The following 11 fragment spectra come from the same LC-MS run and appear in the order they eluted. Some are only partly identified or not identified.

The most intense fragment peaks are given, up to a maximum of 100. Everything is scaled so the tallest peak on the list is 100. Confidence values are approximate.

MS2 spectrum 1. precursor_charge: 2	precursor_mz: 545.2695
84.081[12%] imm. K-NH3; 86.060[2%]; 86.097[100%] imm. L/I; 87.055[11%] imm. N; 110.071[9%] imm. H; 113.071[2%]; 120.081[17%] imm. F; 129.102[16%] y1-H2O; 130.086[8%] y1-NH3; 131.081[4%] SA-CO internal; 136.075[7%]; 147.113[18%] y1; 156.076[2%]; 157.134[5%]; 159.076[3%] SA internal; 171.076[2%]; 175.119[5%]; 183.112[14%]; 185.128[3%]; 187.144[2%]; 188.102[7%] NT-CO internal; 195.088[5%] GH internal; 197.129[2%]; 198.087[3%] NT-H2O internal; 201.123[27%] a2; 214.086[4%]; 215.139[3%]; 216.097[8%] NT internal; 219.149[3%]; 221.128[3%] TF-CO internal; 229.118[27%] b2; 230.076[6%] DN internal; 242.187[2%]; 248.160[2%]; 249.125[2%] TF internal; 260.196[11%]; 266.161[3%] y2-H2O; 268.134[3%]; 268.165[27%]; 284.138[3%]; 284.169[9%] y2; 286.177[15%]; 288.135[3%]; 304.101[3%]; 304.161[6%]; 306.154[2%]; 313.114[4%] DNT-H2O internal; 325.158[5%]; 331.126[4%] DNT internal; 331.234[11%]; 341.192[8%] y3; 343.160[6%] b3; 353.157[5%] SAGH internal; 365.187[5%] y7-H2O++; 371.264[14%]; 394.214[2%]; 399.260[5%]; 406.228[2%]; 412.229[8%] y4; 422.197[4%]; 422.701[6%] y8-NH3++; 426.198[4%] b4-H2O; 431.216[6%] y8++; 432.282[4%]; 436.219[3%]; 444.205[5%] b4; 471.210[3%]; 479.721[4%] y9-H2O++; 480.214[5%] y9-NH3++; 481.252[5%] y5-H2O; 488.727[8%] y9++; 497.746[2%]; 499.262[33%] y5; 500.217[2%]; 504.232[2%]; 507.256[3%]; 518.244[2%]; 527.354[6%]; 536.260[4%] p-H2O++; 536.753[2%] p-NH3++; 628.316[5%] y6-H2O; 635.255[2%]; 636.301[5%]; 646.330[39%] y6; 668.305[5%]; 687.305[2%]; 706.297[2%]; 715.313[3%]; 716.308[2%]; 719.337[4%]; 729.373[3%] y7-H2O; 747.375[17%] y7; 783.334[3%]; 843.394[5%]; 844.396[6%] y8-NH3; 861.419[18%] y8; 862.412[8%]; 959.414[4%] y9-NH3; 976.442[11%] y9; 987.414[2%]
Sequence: LDNTFSAGHK
Reliability: confident, 99%
Other contenders: -
Calculated monoisotopic mass: 1088.5251 Da
Error: -0.6 ppm
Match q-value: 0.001
Termini: one end was not made by the enzyme
Order not shown by the fragments: none

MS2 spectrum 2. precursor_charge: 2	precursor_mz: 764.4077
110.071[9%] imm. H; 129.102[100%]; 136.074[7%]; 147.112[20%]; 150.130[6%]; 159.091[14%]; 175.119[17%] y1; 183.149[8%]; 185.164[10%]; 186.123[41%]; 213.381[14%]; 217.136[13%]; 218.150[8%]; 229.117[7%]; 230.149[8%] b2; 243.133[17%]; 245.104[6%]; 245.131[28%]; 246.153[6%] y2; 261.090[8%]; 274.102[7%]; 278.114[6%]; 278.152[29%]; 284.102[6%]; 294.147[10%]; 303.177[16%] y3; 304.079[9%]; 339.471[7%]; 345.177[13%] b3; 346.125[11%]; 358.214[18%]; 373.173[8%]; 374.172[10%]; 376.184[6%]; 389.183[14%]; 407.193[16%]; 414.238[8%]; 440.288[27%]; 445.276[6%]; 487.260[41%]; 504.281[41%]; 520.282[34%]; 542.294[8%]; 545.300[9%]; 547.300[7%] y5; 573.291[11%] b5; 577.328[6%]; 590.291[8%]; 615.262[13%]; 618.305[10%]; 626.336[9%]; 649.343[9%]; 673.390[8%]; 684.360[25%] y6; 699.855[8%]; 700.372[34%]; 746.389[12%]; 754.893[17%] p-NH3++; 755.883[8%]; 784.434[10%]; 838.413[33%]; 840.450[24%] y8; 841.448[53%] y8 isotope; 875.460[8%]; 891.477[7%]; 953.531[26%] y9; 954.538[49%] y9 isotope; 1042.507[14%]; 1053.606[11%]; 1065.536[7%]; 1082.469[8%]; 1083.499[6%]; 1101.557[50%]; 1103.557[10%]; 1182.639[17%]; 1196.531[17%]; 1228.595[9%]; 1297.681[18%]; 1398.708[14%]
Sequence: KTDEVLGVHMIGAR picked at isotope +2
Reliability: probable, 90%
Other contenders: -
Calculated monoisotopic mass: 1524.8082 Da
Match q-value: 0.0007
From protein: Dihydrolipoyl dehydrogenase (lpdA, A0A223VB48)
Order not shown by the fragments: K1-T2, E4-V5, G7-V8, M10-I11

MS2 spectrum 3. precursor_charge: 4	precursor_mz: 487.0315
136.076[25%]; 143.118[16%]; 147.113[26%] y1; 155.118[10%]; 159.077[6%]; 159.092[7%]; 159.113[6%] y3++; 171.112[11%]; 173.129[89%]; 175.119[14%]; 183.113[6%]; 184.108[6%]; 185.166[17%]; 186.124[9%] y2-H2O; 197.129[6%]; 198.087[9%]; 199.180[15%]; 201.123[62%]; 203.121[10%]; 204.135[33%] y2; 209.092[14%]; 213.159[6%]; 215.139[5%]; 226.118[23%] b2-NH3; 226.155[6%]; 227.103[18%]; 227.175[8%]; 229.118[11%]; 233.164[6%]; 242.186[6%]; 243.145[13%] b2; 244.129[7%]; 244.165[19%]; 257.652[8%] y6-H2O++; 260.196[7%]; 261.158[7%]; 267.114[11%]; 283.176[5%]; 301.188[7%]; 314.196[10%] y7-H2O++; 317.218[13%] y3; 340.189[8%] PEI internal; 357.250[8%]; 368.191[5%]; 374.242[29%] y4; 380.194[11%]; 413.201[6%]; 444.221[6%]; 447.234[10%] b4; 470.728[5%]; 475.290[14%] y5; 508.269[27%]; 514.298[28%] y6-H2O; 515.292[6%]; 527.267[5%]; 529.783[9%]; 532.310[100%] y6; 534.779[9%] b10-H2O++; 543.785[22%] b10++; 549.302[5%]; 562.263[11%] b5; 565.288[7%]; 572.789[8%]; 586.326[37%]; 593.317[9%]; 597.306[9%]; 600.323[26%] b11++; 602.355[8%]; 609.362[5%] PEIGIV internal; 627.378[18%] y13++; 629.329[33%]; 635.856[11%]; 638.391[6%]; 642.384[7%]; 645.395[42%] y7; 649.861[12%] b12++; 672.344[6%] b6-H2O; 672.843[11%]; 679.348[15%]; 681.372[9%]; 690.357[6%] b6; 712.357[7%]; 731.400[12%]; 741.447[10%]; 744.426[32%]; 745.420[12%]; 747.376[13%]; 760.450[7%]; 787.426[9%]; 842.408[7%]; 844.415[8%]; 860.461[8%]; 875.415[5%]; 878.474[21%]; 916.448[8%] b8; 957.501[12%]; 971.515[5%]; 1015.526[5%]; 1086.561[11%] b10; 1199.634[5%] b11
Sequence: NKGFDKPEIGIVLGTGLGK picked at isotope +2
Reliability: confident, 99%
Other contenders: -
Calculated monoisotopic mass: 1942.0888 Da
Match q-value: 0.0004
Order not shown by the fragments: N1-K2, G3-F4, P7-E8, I9-G10

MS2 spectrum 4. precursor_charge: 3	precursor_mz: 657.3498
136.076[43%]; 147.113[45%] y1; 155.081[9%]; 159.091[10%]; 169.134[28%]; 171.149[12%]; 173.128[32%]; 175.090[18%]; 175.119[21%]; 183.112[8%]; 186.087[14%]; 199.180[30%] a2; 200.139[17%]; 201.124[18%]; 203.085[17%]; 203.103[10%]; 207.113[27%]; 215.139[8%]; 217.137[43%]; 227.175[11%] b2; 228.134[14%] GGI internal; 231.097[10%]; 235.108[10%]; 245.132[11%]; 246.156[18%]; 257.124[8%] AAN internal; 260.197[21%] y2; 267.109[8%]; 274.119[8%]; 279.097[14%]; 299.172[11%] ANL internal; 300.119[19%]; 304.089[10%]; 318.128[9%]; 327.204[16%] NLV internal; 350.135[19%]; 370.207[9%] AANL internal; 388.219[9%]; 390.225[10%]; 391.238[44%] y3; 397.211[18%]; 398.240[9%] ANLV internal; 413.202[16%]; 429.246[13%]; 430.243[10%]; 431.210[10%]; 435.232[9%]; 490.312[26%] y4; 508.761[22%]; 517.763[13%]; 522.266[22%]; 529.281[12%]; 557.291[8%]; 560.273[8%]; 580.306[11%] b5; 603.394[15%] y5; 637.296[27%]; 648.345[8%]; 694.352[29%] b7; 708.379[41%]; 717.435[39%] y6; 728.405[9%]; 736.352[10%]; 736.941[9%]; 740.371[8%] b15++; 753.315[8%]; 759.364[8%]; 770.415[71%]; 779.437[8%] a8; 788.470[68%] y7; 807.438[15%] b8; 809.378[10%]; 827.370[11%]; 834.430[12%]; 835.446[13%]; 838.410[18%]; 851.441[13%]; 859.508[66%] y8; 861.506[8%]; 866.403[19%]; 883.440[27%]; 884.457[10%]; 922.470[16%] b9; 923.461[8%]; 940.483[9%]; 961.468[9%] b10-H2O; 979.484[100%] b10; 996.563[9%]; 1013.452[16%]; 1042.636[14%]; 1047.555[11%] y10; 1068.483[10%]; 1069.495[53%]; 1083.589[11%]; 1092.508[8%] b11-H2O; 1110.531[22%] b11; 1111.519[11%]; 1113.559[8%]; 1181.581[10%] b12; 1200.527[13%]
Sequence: IIEHSGGIDGMAANLVMIK picked at isotope +1
Reliability: confident, 99%
Other contenders: -
Calculated monoisotopic mass: 1968.0173 Da
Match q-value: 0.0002
Order not shown by the fragments: E3-S5

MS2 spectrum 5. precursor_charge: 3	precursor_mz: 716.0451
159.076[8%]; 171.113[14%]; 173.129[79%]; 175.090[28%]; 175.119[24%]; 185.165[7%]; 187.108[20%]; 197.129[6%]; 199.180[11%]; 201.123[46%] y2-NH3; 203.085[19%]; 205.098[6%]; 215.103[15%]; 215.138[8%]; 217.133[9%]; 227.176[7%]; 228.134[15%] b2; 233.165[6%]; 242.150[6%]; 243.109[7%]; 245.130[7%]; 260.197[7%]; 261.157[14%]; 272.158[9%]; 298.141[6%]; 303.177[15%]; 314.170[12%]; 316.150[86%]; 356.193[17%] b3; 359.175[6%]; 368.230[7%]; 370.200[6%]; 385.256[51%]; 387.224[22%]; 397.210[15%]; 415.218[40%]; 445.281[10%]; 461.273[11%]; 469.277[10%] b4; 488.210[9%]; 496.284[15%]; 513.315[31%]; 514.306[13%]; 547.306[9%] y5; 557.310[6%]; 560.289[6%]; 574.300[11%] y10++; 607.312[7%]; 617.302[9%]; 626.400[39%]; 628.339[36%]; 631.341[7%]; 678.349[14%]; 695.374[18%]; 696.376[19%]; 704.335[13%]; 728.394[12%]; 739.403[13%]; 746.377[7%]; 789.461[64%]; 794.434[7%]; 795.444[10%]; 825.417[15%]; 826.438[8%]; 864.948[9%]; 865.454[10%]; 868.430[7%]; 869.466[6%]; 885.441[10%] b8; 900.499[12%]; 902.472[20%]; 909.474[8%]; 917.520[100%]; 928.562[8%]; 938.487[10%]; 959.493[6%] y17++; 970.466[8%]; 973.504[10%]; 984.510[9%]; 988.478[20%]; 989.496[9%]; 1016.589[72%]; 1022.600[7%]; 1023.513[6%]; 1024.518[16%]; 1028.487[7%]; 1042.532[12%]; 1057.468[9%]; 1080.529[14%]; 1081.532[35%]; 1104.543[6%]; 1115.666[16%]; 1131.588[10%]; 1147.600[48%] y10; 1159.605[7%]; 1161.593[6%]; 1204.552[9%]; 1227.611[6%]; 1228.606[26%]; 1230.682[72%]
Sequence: LNQISSNQIPFNEISLEAK picked at isotope +1
Reliability: unlikely, 30%
Other contenders: -

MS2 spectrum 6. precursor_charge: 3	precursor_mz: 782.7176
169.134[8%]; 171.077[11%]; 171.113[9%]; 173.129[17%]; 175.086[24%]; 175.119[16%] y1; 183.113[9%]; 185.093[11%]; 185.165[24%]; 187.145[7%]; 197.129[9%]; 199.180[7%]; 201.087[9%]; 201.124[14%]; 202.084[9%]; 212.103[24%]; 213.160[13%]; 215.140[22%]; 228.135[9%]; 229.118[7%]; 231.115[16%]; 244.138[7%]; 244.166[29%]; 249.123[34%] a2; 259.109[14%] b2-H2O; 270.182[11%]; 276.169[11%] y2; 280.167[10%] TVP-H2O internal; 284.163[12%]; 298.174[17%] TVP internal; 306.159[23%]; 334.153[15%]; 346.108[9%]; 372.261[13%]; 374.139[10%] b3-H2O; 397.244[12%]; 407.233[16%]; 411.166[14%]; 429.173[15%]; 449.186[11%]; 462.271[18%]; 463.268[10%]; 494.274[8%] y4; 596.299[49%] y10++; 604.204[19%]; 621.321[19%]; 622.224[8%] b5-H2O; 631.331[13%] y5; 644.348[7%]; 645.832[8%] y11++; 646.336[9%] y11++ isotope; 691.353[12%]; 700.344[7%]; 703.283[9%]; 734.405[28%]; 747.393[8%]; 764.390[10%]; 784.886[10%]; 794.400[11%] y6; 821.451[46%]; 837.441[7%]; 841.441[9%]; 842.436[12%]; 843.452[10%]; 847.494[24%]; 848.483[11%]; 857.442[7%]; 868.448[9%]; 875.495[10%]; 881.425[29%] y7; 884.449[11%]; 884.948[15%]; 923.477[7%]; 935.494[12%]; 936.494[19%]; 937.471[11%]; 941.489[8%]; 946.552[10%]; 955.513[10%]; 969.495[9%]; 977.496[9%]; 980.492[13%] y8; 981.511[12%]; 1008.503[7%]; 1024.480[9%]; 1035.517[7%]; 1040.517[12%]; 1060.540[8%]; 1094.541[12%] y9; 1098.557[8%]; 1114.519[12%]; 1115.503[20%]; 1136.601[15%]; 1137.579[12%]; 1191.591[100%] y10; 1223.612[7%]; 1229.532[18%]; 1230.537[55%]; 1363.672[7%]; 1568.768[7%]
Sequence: EFDM[+15.9949]TVITTVPNVSYHAFTR picked at isotope +2
Reliability: confident, 99%
Other contenders: -
Calculated monoisotopic mass: 2343.1205 Da
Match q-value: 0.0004
Order not shown by the fragments: E1-T9, A17-F18

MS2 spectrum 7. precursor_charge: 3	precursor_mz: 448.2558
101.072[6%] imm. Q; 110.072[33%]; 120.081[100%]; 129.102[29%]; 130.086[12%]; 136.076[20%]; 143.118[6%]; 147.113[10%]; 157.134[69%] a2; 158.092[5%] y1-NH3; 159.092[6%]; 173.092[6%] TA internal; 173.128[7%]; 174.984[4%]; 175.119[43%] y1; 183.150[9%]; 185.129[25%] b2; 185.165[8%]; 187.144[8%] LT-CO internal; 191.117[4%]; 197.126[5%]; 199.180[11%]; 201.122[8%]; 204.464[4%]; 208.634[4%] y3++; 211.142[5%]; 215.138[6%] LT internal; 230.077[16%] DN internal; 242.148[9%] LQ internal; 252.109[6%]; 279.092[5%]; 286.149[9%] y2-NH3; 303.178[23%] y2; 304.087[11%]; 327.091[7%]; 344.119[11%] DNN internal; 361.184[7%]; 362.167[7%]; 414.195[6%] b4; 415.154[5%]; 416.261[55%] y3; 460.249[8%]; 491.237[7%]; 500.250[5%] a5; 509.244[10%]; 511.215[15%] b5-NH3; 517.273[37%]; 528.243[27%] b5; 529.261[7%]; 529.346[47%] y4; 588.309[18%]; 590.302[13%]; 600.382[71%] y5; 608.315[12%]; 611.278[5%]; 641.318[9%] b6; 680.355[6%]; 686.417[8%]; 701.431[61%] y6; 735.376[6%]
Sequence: ALDNNLTALLQR picked at isotope +1
Reliability: confident, 99%
Other contenders: -
Calculated monoisotopic mass: 1340.7412 Da
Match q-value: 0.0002
Order not shown by the fragments: A1-L2, D3-N4

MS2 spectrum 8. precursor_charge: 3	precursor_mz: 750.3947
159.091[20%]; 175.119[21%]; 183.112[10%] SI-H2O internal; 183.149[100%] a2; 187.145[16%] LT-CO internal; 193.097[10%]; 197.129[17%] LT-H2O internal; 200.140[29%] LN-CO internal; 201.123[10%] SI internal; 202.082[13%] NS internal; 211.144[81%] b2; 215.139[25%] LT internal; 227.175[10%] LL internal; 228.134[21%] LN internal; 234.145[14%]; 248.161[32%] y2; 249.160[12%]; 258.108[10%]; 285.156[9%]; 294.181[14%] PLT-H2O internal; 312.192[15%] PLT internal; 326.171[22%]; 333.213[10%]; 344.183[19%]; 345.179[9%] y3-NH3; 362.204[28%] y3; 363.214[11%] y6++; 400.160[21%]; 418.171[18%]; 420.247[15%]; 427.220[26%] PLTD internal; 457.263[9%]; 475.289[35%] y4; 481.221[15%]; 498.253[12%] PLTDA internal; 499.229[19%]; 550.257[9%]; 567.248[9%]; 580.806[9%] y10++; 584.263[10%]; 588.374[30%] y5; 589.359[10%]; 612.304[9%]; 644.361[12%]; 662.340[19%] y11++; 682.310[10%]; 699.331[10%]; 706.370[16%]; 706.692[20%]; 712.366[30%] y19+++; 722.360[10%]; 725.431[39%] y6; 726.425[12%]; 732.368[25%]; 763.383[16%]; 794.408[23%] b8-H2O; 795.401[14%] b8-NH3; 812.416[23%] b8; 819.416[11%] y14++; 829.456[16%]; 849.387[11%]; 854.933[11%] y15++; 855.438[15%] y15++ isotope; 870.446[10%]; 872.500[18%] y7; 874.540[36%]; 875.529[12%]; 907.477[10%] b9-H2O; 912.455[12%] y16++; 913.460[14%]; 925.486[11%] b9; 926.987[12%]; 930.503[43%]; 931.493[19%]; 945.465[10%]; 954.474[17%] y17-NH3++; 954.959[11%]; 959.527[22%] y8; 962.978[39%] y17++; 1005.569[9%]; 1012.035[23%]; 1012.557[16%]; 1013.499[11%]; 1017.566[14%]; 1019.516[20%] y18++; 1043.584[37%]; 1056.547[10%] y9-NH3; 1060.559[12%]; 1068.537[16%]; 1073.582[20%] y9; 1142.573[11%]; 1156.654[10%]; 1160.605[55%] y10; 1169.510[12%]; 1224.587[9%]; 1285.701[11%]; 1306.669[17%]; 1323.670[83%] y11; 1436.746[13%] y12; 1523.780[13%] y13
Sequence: IPLTDANSIYSNSFHLLNTK picked at isotope +1
Reliability: confident, 99%
Other contenders: -
Calculated monoisotopic mass: 2247.1535 Da
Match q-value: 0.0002
Order not shown by the fragments: T19-K20

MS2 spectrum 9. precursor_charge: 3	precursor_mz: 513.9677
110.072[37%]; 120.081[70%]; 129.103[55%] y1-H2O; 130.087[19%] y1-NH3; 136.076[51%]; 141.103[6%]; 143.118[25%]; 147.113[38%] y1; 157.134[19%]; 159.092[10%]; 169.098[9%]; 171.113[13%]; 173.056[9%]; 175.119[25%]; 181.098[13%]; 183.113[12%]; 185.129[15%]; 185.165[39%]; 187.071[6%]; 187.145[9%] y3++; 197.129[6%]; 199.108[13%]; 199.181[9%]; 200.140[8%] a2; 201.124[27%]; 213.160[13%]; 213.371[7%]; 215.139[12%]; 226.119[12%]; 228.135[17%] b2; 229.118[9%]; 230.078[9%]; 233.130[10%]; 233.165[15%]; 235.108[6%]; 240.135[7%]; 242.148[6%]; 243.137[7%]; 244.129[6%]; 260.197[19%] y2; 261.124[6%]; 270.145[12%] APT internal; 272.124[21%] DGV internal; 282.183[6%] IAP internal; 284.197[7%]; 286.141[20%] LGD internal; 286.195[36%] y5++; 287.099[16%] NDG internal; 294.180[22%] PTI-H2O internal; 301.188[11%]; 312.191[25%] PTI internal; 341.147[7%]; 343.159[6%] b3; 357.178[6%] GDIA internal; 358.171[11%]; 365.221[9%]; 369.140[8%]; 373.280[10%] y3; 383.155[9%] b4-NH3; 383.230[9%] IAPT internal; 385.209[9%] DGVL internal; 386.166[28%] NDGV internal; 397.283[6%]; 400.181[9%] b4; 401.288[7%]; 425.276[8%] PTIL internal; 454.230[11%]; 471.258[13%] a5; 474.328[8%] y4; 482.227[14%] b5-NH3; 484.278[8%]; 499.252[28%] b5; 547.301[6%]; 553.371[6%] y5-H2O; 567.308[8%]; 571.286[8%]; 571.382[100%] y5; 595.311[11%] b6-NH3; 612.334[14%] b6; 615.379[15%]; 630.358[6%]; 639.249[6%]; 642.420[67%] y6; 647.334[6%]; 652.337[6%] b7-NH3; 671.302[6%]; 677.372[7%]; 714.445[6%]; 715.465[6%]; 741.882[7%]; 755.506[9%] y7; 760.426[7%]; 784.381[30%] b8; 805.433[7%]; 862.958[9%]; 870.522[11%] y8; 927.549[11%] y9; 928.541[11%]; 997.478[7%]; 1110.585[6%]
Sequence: INDGVLGDIAPTILK picked at isotope +1
Reliability: confident, 99%
Other contenders: -
Calculated monoisotopic mass: 1537.8716 Da
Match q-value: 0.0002
Order not shown by the fragments: I1-N2

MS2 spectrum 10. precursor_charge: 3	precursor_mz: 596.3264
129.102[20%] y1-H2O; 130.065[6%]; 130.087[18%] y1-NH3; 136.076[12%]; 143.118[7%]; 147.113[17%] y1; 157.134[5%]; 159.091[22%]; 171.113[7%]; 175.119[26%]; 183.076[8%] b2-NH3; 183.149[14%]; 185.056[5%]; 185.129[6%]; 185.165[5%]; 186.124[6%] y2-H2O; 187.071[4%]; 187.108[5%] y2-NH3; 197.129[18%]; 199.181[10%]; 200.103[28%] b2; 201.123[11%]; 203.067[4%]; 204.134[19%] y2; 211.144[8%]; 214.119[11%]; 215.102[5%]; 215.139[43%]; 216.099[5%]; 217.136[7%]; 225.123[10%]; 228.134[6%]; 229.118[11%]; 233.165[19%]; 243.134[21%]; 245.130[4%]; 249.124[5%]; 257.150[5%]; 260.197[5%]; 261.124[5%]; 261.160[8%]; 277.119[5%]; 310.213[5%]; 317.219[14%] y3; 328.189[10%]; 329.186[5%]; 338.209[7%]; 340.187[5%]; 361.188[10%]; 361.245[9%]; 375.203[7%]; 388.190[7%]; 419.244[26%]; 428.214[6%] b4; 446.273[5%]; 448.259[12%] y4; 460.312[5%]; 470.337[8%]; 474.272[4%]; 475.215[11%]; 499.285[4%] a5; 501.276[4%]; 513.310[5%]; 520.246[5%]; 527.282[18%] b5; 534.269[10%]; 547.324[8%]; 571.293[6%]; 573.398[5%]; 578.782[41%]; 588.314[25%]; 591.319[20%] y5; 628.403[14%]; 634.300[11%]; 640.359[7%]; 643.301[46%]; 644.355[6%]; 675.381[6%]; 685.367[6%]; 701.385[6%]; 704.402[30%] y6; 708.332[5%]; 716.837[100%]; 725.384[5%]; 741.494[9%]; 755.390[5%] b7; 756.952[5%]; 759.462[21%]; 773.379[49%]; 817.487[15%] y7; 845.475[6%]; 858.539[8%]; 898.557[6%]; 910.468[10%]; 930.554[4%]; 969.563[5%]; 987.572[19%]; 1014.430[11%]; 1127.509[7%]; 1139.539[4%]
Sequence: AQIDVIDSQLIE[+14.0157]MLGK
Reliability: probable, 90%
Other contenders: -
Calculated monoisotopic mass: 1785.9546 Da
Error: +1.5 ppm
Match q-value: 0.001
Order not shown by the fragments: A1-Q2, I3-D4, I6-D7, S8-Q9

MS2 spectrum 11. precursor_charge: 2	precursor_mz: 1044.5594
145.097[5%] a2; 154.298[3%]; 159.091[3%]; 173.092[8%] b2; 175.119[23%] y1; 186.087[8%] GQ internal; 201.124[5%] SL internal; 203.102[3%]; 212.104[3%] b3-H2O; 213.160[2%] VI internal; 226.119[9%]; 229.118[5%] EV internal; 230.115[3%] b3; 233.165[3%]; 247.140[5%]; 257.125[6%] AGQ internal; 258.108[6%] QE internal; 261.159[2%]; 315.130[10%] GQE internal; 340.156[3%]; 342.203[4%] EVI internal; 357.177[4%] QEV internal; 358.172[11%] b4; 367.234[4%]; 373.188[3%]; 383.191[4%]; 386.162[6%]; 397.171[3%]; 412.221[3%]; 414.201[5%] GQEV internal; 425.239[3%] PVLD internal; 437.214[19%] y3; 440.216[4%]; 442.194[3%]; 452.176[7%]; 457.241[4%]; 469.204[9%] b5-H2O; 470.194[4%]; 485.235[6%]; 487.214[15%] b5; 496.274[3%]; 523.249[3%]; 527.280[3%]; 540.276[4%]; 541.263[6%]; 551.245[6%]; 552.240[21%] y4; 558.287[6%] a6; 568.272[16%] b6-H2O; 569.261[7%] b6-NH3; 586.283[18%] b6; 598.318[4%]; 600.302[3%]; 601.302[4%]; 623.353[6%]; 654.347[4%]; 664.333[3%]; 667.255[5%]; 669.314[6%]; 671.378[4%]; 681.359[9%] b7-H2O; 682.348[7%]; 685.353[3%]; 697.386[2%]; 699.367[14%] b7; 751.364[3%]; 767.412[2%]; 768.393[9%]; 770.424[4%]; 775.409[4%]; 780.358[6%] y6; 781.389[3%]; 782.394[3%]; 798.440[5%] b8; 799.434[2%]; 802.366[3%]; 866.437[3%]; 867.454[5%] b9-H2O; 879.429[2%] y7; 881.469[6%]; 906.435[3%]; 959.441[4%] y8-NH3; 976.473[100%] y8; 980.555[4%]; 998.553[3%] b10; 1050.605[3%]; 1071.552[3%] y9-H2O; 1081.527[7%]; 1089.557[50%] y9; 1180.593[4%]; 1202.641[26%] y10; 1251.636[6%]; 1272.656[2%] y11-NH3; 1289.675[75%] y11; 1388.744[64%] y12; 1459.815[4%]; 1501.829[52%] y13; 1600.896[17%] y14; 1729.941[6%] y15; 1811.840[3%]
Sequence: TAGQEVIVSLLPVLDDFDR picked at isotope +1
Reliability: confident, 99%
Other contenders: -
Calculated monoisotopic mass: 2086.0946 Da
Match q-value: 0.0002
Order not shown by the fragments: T1-A2, L14-D15, F17-D18

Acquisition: Origin (species): Maribacter sp. MAR_2009_72. Sample details: strain: MAR_2009_72 (DSM 29384); material: cells; medium: HaHa_100V with 0.3 g/L casamino acids; treatment: galactose; dose: 2 g/L; time: harvest at OD600 0.25. The proteins were cleaved with trypsin. These are HCD spectra acquired on Q Exactive HF.